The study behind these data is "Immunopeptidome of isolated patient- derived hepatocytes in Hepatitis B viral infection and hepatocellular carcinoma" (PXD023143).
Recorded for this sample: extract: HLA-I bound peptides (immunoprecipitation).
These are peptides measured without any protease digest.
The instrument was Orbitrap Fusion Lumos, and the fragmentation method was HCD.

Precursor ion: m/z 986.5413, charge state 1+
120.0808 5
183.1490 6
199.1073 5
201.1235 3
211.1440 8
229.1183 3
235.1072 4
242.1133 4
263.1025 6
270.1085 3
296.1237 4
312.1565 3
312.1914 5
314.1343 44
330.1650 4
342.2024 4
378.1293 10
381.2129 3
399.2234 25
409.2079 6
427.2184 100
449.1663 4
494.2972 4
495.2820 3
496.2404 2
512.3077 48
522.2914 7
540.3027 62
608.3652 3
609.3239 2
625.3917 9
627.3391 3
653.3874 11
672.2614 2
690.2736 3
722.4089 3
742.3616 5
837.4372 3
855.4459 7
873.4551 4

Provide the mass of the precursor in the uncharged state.
The value is 985.534 Da, the product of (m/z − 1.00728) and 1.

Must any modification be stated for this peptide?
Modifications to report: none.

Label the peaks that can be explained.
b4+ = 427.22, b5+ = 540.30, a5+ = 512.31, internal PTD = 314.13, a4+ = 399.22, b6+ = 653.39, a6+ = 625.39, b2+ = 211.14, b8+ = 855.45, b5-H2O+ = 522.29, a2+ = 183.15, b4-H2O+ = 409.21, b3+ = 312.19, internal PT = 199.11, internal TDI = 330.17, y8+ = 873.46, internal PTD-H2O = 296.12, internal DII = 342.20, internal PTDIIS = 627.34, y2-H2O+ = 229.12, internal IS = 201.12, b8-H2O+ = 837.44, b7-H2O+ = 722.41, internal TDI-H2O = 312.16

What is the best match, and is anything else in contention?
IPTDIISDL
How sure: 99%
Lower-ranked matches: none close

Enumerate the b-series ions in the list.
b2, b3, b4, b5, b6 and b8.

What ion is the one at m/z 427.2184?
Identity of m/z 427.2184: b4+ - the first 4 residues (IPTD), charge 1+.